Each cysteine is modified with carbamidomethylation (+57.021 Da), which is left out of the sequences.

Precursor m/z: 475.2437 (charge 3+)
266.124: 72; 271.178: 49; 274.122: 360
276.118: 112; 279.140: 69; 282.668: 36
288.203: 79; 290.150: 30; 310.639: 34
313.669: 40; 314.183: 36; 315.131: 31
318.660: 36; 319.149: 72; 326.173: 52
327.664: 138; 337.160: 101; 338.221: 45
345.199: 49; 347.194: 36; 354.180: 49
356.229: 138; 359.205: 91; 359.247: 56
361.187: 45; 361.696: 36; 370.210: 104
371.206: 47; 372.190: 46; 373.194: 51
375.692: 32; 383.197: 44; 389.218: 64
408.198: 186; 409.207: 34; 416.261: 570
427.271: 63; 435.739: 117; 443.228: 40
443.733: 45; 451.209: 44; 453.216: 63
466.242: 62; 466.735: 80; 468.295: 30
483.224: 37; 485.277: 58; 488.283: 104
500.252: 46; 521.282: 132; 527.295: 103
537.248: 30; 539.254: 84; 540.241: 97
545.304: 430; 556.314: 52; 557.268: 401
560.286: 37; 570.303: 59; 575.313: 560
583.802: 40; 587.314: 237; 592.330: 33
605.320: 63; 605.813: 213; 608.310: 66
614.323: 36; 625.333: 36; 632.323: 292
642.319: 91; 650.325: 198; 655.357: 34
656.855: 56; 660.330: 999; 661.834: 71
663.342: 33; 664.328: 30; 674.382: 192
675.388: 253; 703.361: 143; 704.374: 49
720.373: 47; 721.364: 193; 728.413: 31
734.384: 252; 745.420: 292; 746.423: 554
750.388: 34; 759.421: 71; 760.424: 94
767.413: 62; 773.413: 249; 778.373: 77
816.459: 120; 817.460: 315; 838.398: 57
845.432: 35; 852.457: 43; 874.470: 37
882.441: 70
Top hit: GAHAAIEAAGGKIEE
ID confidence: near certain, 99%
Next best: n/a
Modifications: none; Formula: C60H98N18O22; Calculated monoisotopic mass: 1422.7103 Da; Share of listed intensity explained: 13%; Backbone bonds with an ion: 7 of 14; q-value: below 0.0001; Precursor neutral mass: 1422.709 Da; Residues whose order the peaks leave open: G1-H3, G10-E15
Interpreted peaks:
632.323  y6
650.325  b7
721.364  b8
408.198  b5
703.361  y7
521.282  b6
337.160  b4
266.124  b3
319.149  b4-H2O
500.252  y10-NH3²⁺
361.187  b8²⁺
Probable second peptide in the scan: MAAVSVVDR, charge 2, m/z 474.25; its peaks: b3 274.122, y4 488.283, y5 575.313, y6 674.382, y7 745.420, y8 816.459

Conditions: The digest was prepared with trypsin. Fragment spectra were generated by HCD and measured on Orbitrap Exploris 480.